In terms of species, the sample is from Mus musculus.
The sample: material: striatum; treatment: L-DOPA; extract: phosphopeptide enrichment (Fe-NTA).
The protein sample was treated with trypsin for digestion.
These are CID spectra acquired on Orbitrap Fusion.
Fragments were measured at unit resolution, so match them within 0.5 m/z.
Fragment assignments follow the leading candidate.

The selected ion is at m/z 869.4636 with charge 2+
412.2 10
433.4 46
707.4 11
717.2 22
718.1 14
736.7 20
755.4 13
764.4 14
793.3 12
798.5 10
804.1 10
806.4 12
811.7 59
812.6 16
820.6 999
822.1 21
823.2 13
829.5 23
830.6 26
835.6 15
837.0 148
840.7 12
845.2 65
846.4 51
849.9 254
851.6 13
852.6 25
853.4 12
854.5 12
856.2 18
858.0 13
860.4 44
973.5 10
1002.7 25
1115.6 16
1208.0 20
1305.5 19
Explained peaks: 433.4 = y2 +GK(+229.16), 1002.7 = y7, 412.2 = b2-H3PO4, 820.6 = precursor-H3PO4 2+, 860.4 = precursor-H2O 2+
Plausible peptides:
1) (+229.16)-S(+79.97)IIIHTSEDGK(+229.16)	fairly high
Modified residues: a TMT 6/10/11-plex tag on the N-terminus, phosphorylation on S1 and a TMT 6/10/11-plex tag on K11; Molecular formula: C67[13C]8H127N16[15N]2O26P; Explained intensity: 53%; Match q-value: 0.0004; Species: Mus musculus; Observed mass: 1736.913 Da; Order taken from the database: S1-I4, H5-D9, G10-K11